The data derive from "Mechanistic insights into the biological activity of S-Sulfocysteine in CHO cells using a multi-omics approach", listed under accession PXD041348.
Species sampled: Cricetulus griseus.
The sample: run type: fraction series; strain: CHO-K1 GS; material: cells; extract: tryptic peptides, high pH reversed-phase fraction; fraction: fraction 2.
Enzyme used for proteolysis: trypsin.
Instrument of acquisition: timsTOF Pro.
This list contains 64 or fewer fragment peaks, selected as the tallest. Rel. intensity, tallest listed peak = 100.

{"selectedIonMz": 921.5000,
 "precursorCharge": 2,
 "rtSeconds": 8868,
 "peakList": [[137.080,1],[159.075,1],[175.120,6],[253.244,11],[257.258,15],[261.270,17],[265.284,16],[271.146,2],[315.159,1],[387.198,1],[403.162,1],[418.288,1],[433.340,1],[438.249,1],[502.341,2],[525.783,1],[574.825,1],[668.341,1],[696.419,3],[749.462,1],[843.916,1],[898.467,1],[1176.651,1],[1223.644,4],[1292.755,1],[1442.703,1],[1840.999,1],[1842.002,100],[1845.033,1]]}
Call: [+304.2071]-VVFSAEELIYPDR
Confidence in the match: 0.90
Modifications: a TMTpro tag on the N-terminus
Chemical formula: C79[13C]7H133N17[15N]2O25
Precursor mass error: -2.2 ppm
Backbone bonds with an ion: 3 of 12
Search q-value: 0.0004
Observed mass: 1840.985 Da
Residues whose order the peaks leave open: V1-I9, P11-D12
What each peak is:
| m/z | ion |
|---|---|
| 175.120 | y1 |
| 387.198 | y3 |
| 1292.755 | b9 |
| 1842.002 | precursor |